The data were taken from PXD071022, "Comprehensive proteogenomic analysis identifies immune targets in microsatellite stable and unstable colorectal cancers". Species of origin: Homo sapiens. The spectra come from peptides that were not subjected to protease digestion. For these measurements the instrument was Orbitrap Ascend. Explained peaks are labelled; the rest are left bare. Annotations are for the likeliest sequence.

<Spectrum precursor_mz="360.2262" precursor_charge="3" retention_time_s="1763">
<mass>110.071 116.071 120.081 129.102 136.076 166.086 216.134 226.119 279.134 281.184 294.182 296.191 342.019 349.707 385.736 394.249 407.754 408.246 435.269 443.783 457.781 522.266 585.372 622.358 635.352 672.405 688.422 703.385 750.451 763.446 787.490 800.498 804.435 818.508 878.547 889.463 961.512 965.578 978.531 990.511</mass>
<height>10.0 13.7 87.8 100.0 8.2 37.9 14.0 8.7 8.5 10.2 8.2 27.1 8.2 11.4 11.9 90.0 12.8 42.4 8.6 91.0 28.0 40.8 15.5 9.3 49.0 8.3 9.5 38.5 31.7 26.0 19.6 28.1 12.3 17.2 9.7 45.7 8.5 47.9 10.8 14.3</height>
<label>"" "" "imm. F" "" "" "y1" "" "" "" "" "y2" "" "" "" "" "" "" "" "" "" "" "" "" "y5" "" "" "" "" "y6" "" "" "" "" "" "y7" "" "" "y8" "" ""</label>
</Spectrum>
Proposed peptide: ISKKINTKF, 0.99
PTMs: none | Mass error: +2.0 ppm | Explained intensity: 22% | Cleavages seen: 6 of 8 | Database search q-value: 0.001 | Protein's organism: Homo sapiens | Measured neutral mass: 1077.657 Da | Order taken from the database: I5-T7